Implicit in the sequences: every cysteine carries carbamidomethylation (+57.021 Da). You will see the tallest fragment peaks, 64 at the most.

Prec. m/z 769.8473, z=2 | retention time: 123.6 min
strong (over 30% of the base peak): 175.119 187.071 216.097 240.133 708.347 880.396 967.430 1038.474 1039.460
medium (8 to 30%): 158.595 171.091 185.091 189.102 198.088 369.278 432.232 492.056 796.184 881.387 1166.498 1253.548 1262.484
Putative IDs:
1. EGVSQASGDFEAWR (99%)
Share of listed intensity explained: 65%
Backbone bonds with an ion: 8 of 13
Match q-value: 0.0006
Protein's organism: Physcomitrium patens
Peak identities: y1 175.119 | y3 432.232 | y5 708.347 | y7 880.396 | y8 967.430 | y9 1038.474 | y11 1253.548 | b2 187.071 | SQ-H2O internal 198.088 | SQ internal 216.097

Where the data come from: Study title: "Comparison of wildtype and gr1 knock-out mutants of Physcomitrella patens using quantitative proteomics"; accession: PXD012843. Organism of origin: Physcomitrium patens. Sample conditions: material: protonema; treatment: low light; mixed genotypes: wild type background (plastid roGFP2 sensor line) and gr1 knockout. Proteolysis was carried out with trypsin. The fragmentation method was HCD, and the measurements were made on Q Exactive.